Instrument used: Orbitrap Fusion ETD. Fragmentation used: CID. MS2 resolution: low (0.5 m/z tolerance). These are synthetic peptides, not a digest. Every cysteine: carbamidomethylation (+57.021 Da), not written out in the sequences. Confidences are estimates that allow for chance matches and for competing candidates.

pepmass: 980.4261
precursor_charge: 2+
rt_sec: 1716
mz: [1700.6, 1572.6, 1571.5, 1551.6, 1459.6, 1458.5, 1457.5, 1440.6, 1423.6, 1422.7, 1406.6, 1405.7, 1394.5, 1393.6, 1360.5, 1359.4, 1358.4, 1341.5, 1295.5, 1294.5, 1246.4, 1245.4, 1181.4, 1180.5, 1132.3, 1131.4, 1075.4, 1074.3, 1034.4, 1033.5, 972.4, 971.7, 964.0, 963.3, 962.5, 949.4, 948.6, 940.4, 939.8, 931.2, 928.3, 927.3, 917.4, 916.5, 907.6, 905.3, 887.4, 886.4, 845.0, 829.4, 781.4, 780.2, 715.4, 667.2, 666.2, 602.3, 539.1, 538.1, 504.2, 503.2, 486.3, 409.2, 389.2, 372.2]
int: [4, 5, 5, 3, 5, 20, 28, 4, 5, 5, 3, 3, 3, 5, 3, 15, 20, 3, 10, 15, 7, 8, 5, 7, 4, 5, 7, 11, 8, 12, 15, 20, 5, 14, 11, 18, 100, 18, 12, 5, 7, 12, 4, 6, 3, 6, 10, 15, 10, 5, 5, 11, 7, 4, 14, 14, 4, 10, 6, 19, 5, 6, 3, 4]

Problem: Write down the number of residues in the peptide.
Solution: The peptide is 16 residues long.

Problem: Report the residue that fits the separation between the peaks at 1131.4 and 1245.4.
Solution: The difference is 114.0, which corresponds to asparagine (N), residue mass 114.0.

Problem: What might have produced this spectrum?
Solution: {"[Gln->pyro-Glu]-QCHEQNM[Oxidation]FGNIVNQNK": 0.99}

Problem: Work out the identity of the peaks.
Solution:
| m/z | ion |
|---|---|
| 1457.5 | b12 |
| 1458.5 | b12+i |
| 1358.4 | b11 |
| 503.2 | y4 |
| 1294.5 | y11 |
| 1359.4 | b11+i |
| 886.4 | y8 |
| 602.3 | y5 |
| 666.2 | b5 |
| 927.3 | b7 |
| 1033.5 | y9 |
| 780.2 | b6 |
| 1074.3 | b8 |
| 887.4 | y8+i |
| 1295.5 | y11+i |
| 538.1 | b4 |
| 845.0 | y14^2 |
| 1034.4 | y9+i |
| 1245.4 | b10 |
| 928.3 | b7+i |
| 715.4 | y6 |
| 1246.4 | b10+i |
| 1075.4 | b8+i |
| 1180.5 | y10 |
| 504.2 | y4+i |
| 409.2 | b3 |
| 1131.4 | b9 |
| 781.4 | b6+i |
| 486.3 | y4-17 |
| 1422.7 | y12 |
| 1571.5 | b13 |
| 1572.6 | b13+i |
| 829.4 | y7 |
| 1181.4 | y10+i |
| 1423.6 | y12+i |
| 667.2 | b5+i |
| 372.2 | y3-17 |
| 1440.6 | b12-17 |
| 1132.3 | b9+i |
| 539.1 | b4+i |
| 1406.6 | y12-17+i |
| 389.2 | y3 |
| 1551.6 | y13 |
| 1341.5 | b11-17 |
| 1405.7 | y12-17 |

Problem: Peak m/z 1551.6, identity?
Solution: For m/z 1551.6, the assignment is y13: the last 13 residues (EQNMFGNIVNQNK), charge 1+.

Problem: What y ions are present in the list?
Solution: y3, y4, y5, y6, y7, y8, y9, y10, y11, y12, y13 and y14.